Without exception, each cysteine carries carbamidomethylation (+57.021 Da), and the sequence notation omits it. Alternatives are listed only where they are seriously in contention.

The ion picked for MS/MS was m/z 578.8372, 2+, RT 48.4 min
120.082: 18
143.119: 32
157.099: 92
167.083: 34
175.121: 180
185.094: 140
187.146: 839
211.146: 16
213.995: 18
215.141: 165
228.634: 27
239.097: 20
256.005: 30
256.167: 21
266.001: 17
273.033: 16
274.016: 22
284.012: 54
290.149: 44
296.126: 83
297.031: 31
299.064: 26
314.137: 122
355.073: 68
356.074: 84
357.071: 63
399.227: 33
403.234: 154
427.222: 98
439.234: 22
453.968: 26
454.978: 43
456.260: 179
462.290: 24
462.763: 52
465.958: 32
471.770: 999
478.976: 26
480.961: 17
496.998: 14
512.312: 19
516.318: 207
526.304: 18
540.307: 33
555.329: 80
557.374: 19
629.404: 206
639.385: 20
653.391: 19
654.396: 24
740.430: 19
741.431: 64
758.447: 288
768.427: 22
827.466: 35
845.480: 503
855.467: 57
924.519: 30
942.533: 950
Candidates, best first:
1. TLPSELLLDR - 99%
Formula: C51H89N13O17 | Monoisotopic mass: 1155.6499 Da | Mass error: +8.6 ppm | Intensity explained: 81% | Source protein: Muscle, skeletal receptor tyrosine-protein kinase (MUSK, O15146) | Residues: 538-547 | Protein's organism: Homo sapiens | Order not fixed by the main ion series: T1-L2
Peaks accounted for: int PS-CO 157.099 | int PS-H2O 167.083 | y(1)+ 175.121 | int PS 185.094 | a(2)+ 187.146 | int LP 211.146 | b(2)+ 215.141 | y(2)+ 290.149 | int PSE-H2O 296.126 | int PSE 314.137 | b(4)+ 399.227 | y(3)+ 403.234 | int LPSE 427.222 | y(8)-H2O++ 462.763 | y(8)++ 471.770 | y(4)+ 516.318 | int PSELL 540.307 | y(5)+ 629.404 | int PSELLL 653.391 | y(6)-H2O+ 740.430 | y(6)+ 758.447 | y(7)-H2O+ 827.466 | y(7)+ 845.480 | y(8)-H2O+ 924.519 | y(8)+ 942.533

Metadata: Biological source: Homo sapiens. Frag. method: HCD.